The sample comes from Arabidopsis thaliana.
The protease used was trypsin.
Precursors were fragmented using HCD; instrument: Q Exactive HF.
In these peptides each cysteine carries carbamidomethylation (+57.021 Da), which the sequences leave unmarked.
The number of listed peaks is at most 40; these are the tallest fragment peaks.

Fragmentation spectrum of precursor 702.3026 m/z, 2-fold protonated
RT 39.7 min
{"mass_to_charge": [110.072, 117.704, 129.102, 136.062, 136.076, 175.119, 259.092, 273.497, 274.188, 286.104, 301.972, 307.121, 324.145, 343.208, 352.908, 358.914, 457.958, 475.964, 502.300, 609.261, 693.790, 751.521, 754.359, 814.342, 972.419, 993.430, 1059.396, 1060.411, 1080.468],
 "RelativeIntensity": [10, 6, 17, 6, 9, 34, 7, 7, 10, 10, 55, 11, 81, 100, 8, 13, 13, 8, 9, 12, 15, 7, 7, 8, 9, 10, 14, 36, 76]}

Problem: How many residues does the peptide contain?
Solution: It has 11 residues.

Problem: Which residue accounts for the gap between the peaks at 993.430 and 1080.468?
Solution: The peaks are 87.038 apart, matching serine (S) with residue mass 87.032.

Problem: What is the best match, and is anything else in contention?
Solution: WHSCSEDVEVR, probability 0.99

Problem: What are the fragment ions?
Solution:
175.119: y1
274.188: y2
502.300: y4
993.430: y8
1080.468: y9
609.261: y10 2+
324.145: b2
693.790: precursor-NH3 2+
110.072: immonium H

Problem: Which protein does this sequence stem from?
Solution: Neurofilament light protein (At5g25070, Q8L4Q6), residues 336 to 346 (other genes whose proteins hold it: 1).

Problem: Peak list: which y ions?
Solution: y1, y2, y4, y8, y9 and y10.

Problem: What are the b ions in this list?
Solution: b2.

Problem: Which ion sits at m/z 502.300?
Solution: The ion at m/z 502.300 is y4, corresponding to the last 4 residues (VEVR), charge 1+.